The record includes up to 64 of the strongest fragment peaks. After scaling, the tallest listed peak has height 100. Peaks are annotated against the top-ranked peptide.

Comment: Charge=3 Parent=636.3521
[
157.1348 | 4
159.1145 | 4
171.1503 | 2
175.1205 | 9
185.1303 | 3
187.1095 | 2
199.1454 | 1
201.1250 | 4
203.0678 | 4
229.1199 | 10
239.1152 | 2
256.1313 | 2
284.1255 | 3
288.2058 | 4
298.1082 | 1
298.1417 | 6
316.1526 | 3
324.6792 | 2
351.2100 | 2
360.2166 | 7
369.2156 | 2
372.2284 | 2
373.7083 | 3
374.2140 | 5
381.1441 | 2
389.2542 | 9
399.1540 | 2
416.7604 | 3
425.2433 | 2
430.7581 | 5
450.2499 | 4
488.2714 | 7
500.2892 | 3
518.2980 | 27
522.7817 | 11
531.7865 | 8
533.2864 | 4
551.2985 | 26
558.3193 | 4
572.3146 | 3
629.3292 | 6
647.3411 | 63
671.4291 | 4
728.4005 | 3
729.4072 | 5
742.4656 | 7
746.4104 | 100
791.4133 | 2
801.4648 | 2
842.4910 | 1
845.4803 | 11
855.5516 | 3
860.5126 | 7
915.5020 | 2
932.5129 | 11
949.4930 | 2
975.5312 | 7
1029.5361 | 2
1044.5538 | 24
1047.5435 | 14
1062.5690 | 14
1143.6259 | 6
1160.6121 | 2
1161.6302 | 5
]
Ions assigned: 746.4104 (y6); 647.3411 (y5); 518.2980 (y4); 551.2985 (b5); 1044.5538 (b10-H2O); 1047.5435 (y9); 1062.5690 (b10); 845.4803 (y7); 932.5129 (y8); 522.7817 (b10-H2O²⁺); 229.1199 (int LD); 389.2542 (y3); 175.1205 (y1); 531.7865 (b10²⁺); 488.2714 (b9²⁺); 975.5312 (b9); 860.5126 (b8); 1143.6259 (b11-H2O); 298.1417 (int LDS-H2O); 629.3292 (y5-H2O); 729.4072 (y13²⁺); 1161.6302 (b11); 430.7581 (b8²⁺); 374.2140 (b7²⁺); 288.2058 (y2); 157.1348 (a2); 201.1250 (int LD-CO); 159.1145 (int SV-CO); 203.0678 (int DS); 450.2499 (b4); 533.2864 (b5-H2O); 185.1303 (b2); 500.2892 (y4-H2O); 728.4005 (y6-H2O); 373.7083 (y6²⁺); 316.1526 (int LDS); 572.3146 (b11-H2O²⁺); 171.1503 (int VV-CO); 187.1095 (int SV); 239.1152 (int HT); 1029.5361 (y9-H2O); 425.2433 (int PVLD); 324.6792 (b6²⁺); 372.2284 (y3-NH3); 842.4910 (b8-H2O); 199.1454 (int VV)
Call: ALQHTPVLDSVVEETLR
Estimated confidence: 99%
Chemical formula: C83H139N23O28
Error: +9.7 ppm
Explained intensity: 90%
Protein's organism: Homo sapiens

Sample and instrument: Material from Homo sapiens was analysed. The fragments were produced by HCD.